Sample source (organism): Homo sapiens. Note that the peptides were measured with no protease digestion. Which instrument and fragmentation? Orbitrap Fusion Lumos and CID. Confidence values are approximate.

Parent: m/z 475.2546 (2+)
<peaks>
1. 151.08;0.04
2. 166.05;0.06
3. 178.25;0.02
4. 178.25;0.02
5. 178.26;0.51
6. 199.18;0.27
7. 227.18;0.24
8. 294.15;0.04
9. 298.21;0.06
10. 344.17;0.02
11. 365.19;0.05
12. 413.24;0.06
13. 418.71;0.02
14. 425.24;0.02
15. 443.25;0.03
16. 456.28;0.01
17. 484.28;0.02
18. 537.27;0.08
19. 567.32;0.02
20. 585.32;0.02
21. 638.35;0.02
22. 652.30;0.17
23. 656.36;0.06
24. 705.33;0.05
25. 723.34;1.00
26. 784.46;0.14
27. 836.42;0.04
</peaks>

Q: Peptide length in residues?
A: The peptide is 9 residues long.

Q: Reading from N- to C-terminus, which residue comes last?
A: Residue: methionine (M).

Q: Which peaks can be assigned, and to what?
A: 723.34: y7, 199.18: a2, 227.18: b2, 652.30: y6, 784.46: b8, 537.27: y5, 656.36: b7, 166.05: y1, 298.21: b3, 413.24: b4, 365.19: y3, 705.33: y7-H2O, 836.42: y8, 294.15: y2, 443.25: precursor-CH4SO²⁺, 484.28: b5, 418.71: y8²⁺, 638.35: b7-H2O, 585.32: b6, 567.32: b6-H2O, 456.28: a5

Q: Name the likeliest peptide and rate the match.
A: ILADATAKM[Oxidation] (very high)

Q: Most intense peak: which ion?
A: m/z 723.34 is identified as y7, representing the last 7 residues (ADATAKM), charge 1+.

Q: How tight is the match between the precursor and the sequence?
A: -0.4 ppm, based on a calculated m/z of 475.2548.

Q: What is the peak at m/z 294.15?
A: The m/z 294.15 peak is y2, meaning the last 2 residues (KM), charge 1+.

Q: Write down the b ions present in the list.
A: b2, b3, b4, b5, b6, b7 and b8.